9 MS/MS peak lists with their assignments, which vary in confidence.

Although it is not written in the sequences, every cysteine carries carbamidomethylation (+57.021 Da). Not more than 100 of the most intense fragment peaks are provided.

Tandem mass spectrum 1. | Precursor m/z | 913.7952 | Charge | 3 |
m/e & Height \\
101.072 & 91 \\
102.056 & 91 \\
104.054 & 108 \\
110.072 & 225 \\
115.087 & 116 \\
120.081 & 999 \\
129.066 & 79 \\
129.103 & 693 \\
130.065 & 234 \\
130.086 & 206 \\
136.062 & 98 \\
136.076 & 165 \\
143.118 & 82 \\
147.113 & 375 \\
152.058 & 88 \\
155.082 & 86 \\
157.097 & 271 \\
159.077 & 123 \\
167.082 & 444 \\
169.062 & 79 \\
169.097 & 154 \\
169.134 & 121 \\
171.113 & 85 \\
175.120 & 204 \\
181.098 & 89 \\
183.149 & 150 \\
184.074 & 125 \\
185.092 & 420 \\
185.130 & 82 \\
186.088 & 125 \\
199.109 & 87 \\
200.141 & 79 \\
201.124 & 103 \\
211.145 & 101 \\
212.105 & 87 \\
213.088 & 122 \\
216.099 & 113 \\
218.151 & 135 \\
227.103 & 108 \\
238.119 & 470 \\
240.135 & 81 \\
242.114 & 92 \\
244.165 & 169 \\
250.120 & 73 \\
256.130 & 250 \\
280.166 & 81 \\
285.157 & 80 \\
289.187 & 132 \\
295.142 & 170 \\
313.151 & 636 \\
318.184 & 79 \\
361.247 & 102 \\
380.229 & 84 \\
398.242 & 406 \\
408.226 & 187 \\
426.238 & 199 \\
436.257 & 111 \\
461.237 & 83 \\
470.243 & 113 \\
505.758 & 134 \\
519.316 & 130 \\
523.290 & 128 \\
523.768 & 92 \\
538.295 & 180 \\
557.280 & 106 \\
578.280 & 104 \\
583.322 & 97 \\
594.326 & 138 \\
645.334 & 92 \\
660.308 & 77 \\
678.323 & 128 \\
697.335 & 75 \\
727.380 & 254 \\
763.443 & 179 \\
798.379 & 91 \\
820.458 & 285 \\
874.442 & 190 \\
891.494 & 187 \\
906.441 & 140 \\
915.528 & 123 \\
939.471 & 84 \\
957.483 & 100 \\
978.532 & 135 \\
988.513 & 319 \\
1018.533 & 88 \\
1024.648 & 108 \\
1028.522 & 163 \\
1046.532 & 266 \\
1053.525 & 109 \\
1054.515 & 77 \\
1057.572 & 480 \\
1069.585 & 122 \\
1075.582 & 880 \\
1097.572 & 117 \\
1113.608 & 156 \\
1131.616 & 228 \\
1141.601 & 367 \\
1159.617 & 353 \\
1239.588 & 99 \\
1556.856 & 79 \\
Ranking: {"TSAFRDPLSALPS(ph)AGLPSAGPFSATLK": "98%"}
Modifications: phosphorylation on S13
Taxon: Neurospora crassa
Stretches of unproven order: T1-D6, P7-A10, P12-L16, P21-F22, S23-A24, T25-L26
Peaks accounted for:
120.08  imm(F)
1075.58  y11
129.10  y1-H2O
313.15  PSAG internal
1057.57  y11-H2O
238.12  PSA-H2O internal
147.11  y1
1141.60  b11-H2O
1159.62  b11
988.51  b21-H3PO4²⁺
820.46  y8
1046.53  b10
727.38  b15-H3PO4²⁺
256.13  PSA internal
1131.62  a11
130.09  y1-NH3
874.44  y18-NH3²⁺
891.49  y9
538.30  y11²⁺
763.44  y7
1028.52  b10-H2O
978.53  y10
519.32  y5
678.32  b6
216.10  SAG internal
361.25  y3
957.48  b9-H2O
523.77  b10²⁺
242.11  b3-H2O
1018.53  a10
660.31  b6-H2O

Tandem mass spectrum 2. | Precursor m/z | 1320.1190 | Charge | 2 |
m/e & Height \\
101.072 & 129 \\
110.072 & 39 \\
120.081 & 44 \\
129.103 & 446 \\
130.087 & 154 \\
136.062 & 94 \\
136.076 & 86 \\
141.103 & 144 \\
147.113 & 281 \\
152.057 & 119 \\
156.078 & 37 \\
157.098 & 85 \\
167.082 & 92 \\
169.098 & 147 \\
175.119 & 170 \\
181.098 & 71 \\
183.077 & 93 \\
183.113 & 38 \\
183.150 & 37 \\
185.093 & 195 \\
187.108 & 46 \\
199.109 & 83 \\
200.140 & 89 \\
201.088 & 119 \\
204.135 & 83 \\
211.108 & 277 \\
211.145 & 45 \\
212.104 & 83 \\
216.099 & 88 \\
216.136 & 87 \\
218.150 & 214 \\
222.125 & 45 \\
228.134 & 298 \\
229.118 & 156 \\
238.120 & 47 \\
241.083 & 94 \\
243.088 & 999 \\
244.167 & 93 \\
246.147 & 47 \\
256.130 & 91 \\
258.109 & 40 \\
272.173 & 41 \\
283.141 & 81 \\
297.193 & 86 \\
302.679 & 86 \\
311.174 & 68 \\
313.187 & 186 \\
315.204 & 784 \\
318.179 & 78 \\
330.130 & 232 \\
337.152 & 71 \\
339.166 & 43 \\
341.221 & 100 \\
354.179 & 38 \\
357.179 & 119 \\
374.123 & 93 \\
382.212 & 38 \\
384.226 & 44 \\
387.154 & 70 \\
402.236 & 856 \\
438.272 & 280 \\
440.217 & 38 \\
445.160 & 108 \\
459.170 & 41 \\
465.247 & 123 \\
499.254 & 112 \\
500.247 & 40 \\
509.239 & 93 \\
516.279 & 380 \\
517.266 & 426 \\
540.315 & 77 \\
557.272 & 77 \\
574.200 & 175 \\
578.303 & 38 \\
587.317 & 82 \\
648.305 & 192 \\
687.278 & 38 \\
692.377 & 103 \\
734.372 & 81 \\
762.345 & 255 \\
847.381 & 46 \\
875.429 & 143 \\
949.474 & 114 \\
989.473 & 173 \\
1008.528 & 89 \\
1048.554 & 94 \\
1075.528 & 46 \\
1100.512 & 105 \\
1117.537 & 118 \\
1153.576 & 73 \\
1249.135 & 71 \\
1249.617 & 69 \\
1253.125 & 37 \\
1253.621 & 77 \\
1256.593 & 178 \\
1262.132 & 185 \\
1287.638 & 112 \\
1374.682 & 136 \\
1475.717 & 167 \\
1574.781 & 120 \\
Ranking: {"(ac)-SVQTSPS(ph)KQVTSGIQNLNMDSPAK": "40%", "(ac)-SVQT(ph)SPSKQVTSGIQNLNMDSPAK": "25%", "(ac)-SVQTS(ph)PSKQVTSGIQNLNMDSPAK": "25%"}
The site of the modification is ambiguous.
Taxon: Neurospora crassa
Peaks accounted for (best match):
402.24  y4
315.20  y3
129.10  y1-H2O
517.27  y5
147.11  y1
211.11  b2-H2O
762.35  y7
218.15  y2
648.31  y6
989.47  y9
1475.72  y14
229.12  b2
130.09  y1-NH3
875.43  y8
1374.68  y13
101.07  imm(Q)
1574.78  y15
357.18  b3
1117.54  y10
1287.64  y12
499.25  y5-H2O
1100.51  y10-NH3
256.13  SPA internal
200.14  y2-H2O
297.19  y3-H2O
238.12  SPA-H2O internal
384.23  y4-H2O
339.17  b3-H2O
440.22  b4-H2O

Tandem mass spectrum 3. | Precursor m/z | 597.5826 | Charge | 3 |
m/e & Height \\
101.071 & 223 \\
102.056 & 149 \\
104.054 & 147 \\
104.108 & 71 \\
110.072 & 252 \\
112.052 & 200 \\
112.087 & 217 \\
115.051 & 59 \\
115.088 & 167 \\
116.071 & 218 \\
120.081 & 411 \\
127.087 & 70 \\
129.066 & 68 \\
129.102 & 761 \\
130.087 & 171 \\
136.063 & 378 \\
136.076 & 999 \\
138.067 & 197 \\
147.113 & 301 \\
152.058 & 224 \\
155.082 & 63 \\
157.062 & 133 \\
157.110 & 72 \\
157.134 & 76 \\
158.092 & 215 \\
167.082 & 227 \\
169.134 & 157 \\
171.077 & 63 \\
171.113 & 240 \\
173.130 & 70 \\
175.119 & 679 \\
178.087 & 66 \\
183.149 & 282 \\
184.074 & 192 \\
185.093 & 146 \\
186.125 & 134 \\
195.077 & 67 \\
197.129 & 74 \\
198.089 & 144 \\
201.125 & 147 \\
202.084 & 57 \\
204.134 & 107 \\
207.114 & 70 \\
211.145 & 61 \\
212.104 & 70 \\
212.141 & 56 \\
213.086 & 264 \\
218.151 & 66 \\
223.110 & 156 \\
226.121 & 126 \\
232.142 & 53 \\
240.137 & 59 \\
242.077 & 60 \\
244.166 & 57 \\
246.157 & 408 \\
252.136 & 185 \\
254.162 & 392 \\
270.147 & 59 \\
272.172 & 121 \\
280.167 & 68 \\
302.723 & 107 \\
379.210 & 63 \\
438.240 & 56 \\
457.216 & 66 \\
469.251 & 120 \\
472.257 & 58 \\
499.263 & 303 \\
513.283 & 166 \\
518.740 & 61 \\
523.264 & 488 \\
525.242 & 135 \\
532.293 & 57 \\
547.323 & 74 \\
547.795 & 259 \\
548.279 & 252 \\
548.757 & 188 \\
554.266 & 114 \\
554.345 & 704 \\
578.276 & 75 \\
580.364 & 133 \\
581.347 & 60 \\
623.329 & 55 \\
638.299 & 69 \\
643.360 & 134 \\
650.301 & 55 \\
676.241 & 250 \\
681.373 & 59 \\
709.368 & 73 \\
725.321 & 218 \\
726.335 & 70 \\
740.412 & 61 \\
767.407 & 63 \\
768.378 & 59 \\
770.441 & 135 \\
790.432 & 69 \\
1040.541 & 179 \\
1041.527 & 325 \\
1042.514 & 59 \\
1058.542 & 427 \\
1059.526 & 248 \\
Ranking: {"RPS(ph)DSAIGSDSDGSFGR": "45%", "RPSDS(ph)AIGSDSDGSFGR": "45%", "RPSDSAIGS(ph)DSDGSFGR": "5%"}
The site of the modification is ambiguous.
Taxon: Neurospora crassa
Peaks accounted for (best match):
175.12  y1
523.26  y5
120.08  imm(F)
254.16  b2
676.24  b6-H2O
725.32  y7
112.09  imm(R-NH3)
158.09  y1-NH3
525.24  b5-H3PO4
709.37  b7-H3PO4
157.11  y1-H2O
638.30  y6
379.21  y3
232.14  y2

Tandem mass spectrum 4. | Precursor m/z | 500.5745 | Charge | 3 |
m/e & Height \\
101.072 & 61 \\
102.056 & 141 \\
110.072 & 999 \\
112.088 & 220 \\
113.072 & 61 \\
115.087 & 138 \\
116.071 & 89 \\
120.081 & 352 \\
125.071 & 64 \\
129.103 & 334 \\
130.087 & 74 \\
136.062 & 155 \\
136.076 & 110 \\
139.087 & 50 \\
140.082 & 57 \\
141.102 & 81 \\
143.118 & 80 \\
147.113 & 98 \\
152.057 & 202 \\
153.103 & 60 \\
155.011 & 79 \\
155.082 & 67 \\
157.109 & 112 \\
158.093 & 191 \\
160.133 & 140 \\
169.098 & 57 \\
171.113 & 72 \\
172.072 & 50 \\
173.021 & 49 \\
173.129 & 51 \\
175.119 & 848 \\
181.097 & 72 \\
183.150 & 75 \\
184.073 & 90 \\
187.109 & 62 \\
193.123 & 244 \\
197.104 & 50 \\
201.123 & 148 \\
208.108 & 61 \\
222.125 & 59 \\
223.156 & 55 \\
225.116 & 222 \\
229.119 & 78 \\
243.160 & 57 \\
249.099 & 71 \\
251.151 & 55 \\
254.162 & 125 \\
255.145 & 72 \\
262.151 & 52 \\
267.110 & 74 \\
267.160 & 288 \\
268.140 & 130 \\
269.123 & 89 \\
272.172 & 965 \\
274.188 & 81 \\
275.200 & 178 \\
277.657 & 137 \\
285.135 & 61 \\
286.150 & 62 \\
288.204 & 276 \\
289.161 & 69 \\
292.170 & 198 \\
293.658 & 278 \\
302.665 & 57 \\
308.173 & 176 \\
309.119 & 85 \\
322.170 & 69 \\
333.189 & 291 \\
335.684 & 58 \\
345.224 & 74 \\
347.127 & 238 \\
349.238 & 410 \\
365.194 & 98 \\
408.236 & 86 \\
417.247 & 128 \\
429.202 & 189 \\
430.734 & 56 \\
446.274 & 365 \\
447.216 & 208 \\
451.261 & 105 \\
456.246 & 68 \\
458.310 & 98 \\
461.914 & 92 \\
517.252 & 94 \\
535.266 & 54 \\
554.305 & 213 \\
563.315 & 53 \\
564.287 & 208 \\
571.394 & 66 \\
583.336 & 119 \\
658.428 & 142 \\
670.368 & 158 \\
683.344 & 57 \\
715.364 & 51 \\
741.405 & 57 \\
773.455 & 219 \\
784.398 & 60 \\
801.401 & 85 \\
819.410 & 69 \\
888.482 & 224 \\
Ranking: {"RPPGSS(ph)PASHLASR": "65%", "RPPGS(ph)SPASHLASR": "35%"}
The site of the modification is ambiguous.
Taxon: Neurospora crassa
Peaks accounted for (best match):
110.07  imm(H)
175.12  y1
446.27  y4
333.19  y3
112.09  imm(R-NH3)
564.29  b6-H3PO4
292.17  y5²⁺
158.09  y1-NH3
670.37  y6
254.16  b2
583.34  y5
157.11  y1-H2O
408.24  b4
819.41  b9-H3PO4
335.68  y6²⁺
741.41  y7
262.15  y2

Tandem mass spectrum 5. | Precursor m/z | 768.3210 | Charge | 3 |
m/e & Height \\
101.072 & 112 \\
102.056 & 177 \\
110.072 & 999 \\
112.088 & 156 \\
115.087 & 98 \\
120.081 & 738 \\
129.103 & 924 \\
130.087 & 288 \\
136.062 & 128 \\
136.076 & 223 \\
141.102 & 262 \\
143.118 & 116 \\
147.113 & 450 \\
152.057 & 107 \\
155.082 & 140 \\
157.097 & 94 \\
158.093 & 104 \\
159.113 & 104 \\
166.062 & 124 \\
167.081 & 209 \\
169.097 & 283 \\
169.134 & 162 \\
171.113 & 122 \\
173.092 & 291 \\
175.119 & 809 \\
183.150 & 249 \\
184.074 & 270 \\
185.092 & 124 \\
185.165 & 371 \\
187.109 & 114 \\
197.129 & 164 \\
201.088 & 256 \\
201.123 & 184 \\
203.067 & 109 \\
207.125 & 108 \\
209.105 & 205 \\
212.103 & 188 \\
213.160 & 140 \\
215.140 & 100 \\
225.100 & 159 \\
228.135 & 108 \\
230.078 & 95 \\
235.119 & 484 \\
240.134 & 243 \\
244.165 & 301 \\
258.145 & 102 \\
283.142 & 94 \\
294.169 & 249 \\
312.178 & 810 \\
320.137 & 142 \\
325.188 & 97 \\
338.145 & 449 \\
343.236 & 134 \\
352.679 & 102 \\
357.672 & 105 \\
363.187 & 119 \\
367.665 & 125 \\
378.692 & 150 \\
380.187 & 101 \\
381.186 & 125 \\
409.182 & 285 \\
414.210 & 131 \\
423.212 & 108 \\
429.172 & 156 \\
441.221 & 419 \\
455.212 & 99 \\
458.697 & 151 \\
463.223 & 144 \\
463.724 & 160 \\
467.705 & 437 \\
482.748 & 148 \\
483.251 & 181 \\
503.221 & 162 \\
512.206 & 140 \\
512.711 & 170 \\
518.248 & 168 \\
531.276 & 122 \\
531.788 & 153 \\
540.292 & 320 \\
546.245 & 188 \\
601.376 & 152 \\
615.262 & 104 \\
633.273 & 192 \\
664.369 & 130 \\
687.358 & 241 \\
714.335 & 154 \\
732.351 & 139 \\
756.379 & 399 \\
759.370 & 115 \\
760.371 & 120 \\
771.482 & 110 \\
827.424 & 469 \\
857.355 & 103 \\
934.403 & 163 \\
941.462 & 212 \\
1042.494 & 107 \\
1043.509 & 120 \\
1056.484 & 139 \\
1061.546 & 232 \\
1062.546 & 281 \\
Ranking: {"AEHAHSVSDAGSDNAS(ph)FVEHR": "99%"}
Modifications: phosphorylation on S16
Taxon: Neurospora crassa
Stretches of unproven order: A1-E2, S8-D9, G11-S16
Peaks accounted for:
110.07  imm(H)
312.18  y2
175.12  y1
120.08  imm(F)
827.42  y7-H3PO4
338.15  b3
467.71  b9²⁺
441.22  y3
756.38  y6-H3PO4
540.29  y4
173.09  a2
409.18  b4
169.10  SV-H2O internal
201.09  b2
294.17  y2-H2O
687.36  y5
941.46  y8-H3PO4
209.11  HA internal
633.27  b6
546.25  b5
102.06  imm(E)
518.25  a5
934.40  b9
503.22  b10²⁺
225.10  HS internal
112.09  imm(R-NH3)
714.34  b7-H2O
458.70  b9-H2O²⁺
378.69  y6-H3PO4²⁺
320.14  b3-H2O
1056.48  y9-H3PO4
732.35  b7
414.21  y7-H3PO4²⁺
381.19  a4
187.11  SV internal
203.07  SD internal
423.21  y3-H2O
357.67  b7-H2O²⁺
158.09  y1-NH3
159.11  SV-CO internal
615.26  b6-H2O
230.08  DN internal

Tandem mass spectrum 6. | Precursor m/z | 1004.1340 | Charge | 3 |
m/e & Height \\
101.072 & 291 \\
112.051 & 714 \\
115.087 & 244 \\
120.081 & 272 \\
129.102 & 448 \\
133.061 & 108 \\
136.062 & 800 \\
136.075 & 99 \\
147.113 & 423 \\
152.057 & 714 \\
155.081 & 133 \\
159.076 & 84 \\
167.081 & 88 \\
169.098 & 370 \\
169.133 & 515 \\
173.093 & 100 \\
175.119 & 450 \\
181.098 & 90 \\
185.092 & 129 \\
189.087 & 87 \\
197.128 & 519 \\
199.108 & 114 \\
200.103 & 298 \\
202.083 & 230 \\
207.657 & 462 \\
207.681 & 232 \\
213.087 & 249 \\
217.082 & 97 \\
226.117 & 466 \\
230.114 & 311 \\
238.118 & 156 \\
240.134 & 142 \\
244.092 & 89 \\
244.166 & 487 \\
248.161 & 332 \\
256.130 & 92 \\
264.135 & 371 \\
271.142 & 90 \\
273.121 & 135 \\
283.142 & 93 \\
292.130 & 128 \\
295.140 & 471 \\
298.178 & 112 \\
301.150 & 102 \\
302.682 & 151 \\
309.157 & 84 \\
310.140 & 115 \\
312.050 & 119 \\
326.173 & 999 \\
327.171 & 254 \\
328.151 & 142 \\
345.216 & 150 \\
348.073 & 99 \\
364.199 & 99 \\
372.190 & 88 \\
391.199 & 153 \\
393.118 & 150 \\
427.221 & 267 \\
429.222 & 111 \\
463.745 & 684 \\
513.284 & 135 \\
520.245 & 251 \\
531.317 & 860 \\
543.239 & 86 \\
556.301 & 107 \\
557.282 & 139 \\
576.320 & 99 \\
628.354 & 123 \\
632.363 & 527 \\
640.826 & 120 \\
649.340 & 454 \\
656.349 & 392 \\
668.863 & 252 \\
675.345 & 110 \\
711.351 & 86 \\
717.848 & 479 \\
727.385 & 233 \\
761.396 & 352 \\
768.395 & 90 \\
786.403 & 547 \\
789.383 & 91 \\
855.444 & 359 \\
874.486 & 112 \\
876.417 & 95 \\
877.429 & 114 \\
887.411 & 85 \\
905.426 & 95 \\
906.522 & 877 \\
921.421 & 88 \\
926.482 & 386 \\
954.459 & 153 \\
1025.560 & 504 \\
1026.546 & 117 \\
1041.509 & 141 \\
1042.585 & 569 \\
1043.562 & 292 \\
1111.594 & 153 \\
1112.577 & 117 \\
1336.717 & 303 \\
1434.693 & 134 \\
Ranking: {"RNSAQVAQAVSNASAAQTNSST(ph)PTQDTPK": "30%", "RNSAQVAQAVSNASAAQTNS(ph)STPTQDTPK": "25%", "RNSAQVAQAVSNASAAQTNSS(ph)TPTQDTPK": "20%", "RNSAQVAQAVSNASAAQT(ph)NSSTPTQDTPK": "5%"}
The site of the modification is ambiguous.
Peaks accounted for (best match):
463.75  b9²⁺
786.40  y7
1025.56  b10
244.17  y2
649.34  b13²⁺
129.10  y1-H2O
147.11  y1
656.35  b6
926.48  b9
855.44  b8
230.11  ASA internal
101.07  imm(Q)
727.39  b7
345.22  y3
557.28  b5
273.12  NSA internal
513.28  b10²⁺
628.35  a6
640.83  b13-NH3²⁺
1112.58  b11
429.22  b4
301.15  VSN internal
364.20  b7²⁺
283.14  VSN-H2O internal
768.40  y7-H2O
271.14  AQA internal
372.19  AVSN internal
543.24  PTQDT internal

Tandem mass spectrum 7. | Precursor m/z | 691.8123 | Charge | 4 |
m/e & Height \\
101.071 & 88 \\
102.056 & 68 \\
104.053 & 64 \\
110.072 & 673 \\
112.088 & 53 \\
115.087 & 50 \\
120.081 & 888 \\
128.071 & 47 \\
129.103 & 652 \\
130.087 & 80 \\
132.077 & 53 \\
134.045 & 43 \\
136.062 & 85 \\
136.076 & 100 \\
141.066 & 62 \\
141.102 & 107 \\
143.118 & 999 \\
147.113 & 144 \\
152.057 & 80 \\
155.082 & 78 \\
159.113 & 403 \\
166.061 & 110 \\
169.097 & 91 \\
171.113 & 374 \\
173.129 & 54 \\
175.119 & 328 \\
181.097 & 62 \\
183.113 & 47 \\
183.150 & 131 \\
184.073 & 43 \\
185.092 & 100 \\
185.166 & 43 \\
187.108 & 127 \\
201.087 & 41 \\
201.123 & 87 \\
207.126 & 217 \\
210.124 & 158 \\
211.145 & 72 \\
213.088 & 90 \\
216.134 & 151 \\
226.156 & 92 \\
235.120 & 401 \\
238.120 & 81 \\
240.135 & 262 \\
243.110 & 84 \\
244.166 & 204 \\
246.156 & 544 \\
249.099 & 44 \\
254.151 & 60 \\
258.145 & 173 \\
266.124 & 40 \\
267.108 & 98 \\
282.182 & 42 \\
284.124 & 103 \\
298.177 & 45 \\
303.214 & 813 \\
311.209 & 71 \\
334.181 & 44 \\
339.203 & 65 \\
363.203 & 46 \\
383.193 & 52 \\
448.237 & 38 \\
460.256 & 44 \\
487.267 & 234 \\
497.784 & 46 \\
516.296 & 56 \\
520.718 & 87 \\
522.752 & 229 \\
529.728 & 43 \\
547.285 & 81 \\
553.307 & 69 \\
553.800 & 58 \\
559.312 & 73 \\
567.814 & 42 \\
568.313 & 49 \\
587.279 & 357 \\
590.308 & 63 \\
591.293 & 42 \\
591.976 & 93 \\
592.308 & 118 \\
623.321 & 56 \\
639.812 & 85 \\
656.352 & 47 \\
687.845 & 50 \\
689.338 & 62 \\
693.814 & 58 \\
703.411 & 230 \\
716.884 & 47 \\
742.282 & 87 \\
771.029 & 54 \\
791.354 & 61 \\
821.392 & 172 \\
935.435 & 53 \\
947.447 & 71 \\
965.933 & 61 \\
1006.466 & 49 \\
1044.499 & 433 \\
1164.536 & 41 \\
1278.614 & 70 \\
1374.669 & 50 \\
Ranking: {"GLSVFSKQS(ph)EDEVPHPGVEDEDKR": "50%", "GLSVFS(ph)KQSEDEVPHPGVEDEDKR": "35%"}
The site of the modification is ambiguous.
Taxon: Neurospora crassa
Peaks accounted for (best match):
143.12  a2
120.08  imm(F)
303.21  y2
110.07  imm(H)
1044.50  y9
159.11  SV-CO internal
235.12  PH internal
171.11  b2
175.12  y1
240.14  b3-H2O
522.75  y9²⁺
207.13  PH-CO internal
258.15  b3
216.13  SK internal
187.11  SV internal
169.10  SV-H2O internal
101.07  imm(Q)
201.12  LS internal
639.81  y11²⁺
547.29  y4
155.08  PG internal
947.45  y8
1278.61  y11
102.06  imm(E)
339.20  b4-H2O
689.34  y12²⁺
791.35  y6
254.15  PGV internal
173.13  LS-CO internal
112.09  imm(R-NH3)
383.19  PGVE internal
183.11  LS-H2O internal
363.20  FSK internal
1164.54  y10-NH3

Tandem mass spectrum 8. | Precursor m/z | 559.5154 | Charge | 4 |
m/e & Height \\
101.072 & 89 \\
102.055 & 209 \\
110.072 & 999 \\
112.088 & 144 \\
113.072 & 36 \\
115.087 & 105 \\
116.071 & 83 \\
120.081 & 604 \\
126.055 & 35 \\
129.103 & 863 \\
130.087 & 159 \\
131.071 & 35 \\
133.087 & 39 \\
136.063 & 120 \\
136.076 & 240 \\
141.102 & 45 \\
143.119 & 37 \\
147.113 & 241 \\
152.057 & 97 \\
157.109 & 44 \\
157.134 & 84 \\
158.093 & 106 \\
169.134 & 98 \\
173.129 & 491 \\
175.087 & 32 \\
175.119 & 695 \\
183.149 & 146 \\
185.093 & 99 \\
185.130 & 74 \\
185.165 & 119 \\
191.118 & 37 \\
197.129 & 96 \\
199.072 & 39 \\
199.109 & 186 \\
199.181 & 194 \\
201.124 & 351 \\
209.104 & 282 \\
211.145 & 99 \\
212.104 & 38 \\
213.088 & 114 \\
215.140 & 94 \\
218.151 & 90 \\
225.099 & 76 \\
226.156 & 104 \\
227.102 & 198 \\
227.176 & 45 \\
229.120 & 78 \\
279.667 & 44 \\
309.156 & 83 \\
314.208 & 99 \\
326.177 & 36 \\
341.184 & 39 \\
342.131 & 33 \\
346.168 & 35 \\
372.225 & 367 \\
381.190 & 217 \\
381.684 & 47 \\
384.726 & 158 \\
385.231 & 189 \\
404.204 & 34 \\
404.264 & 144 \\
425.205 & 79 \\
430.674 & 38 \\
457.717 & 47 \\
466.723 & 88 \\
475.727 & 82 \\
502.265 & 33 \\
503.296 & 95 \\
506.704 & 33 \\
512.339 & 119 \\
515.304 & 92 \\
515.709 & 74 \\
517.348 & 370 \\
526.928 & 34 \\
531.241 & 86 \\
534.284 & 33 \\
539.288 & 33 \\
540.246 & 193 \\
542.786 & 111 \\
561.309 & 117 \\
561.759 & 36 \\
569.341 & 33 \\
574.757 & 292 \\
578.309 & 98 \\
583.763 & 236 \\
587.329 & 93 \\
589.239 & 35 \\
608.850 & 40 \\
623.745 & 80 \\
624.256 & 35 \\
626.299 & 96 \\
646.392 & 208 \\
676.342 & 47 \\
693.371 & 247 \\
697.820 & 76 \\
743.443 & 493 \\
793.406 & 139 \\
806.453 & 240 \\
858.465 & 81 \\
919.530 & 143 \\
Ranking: {"HAS(ph)RQEASTESIDPELTKR": "98%"}
Modifications: phosphorylation on S3
Taxon: Neurospora crassa
Stretches of unproven order: H1-A2, S3-A7, S8-E10, S11-I12, T17-K18
Peaks accounted for:
110.07  imm(H)
175.12  y1
743.44  y6
517.35  y4
372.23  y6²⁺
209.10  b2
583.76  b11-H3PO4²⁺
102.06  imm(E)
646.39  y5
540.25  b10-H3PO4²⁺
404.26  y3
112.09  imm(R-NH3)
158.09  y1-NH3
101.07  imm(Q)
475.73  b9-H3PO4²⁺
858.47  y7
623.75  b11-H2O²⁺
425.21  b8-H3PO4²⁺
697.82  b13-H3PO4²⁺
515.71  b9-H2O²⁺
381.68  b7-H3PO4²⁺
157.11  y1-H2O
430.67  b7²⁺
589.24  b10²⁺
346.17  b6-H3PO4²⁺
342.13  DPE internal

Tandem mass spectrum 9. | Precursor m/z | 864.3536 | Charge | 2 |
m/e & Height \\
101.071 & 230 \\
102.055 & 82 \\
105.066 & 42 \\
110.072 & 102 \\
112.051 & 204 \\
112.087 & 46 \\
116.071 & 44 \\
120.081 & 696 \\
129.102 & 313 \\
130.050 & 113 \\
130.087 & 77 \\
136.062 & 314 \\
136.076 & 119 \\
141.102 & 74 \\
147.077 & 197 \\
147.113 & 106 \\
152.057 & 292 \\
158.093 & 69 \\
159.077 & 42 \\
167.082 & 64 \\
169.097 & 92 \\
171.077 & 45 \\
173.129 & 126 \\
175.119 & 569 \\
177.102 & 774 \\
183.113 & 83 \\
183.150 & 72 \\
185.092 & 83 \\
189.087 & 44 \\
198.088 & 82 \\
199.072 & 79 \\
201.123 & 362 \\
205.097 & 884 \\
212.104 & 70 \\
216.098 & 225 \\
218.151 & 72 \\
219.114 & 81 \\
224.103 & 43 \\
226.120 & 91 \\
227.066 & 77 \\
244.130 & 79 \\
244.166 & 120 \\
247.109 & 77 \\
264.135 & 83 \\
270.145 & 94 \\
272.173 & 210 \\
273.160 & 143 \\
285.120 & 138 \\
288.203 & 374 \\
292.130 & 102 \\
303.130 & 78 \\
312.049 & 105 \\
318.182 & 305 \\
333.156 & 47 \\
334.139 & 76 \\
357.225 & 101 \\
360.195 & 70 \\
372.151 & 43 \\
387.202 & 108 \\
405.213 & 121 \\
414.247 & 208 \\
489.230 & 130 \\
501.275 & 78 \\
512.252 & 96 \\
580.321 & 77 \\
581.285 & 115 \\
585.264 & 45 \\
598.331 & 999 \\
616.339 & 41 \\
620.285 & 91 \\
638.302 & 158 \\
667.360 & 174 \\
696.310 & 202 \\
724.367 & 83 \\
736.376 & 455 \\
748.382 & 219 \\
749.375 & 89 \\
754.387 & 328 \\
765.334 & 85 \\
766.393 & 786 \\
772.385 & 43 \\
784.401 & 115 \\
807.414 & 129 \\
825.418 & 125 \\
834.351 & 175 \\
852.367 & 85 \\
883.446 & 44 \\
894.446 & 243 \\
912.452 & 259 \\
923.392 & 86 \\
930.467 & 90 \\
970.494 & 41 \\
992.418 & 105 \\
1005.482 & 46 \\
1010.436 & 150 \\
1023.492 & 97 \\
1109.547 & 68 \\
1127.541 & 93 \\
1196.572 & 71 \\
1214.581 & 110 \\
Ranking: {"GFLSSQSASS(ph)PSGS(ph)LR": "75%", "GFLSSQSAS(ph)SPSGS(ph)LR": "10%", "GFLSSQS(ph)ASSPSGS(ph)LR": "10%"}
The site of the modification is ambiguous.
Taxon: Neurospora crassa
Peaks accounted for (best match):
598.33  y6-H3PO4
205.10  b2
177.10  a2
120.08  imm(F)
175.12  y1
288.20  y2
318.18  b3
101.07  imm(Q)
414.25  y4-H3PO4
696.31  y6
1010.44  y10-H3PO4
285.12  SSQ-H2O internal
405.21  b4
387.20  b4-H2O
357.23  y3-H3PO4
923.39  y9-H3PO4
765.33  y7-H3PO4
852.37  y8-H3PO4
303.13  SSQ internal
501.28  y5-H3PO4
158.09  y1-NH3
112.09  imm(R-NH3)

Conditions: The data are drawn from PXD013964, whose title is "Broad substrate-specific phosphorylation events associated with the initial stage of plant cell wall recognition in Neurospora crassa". The material is from Neurospora crassa. Digest: trypsin. Instrument: Q Exactive.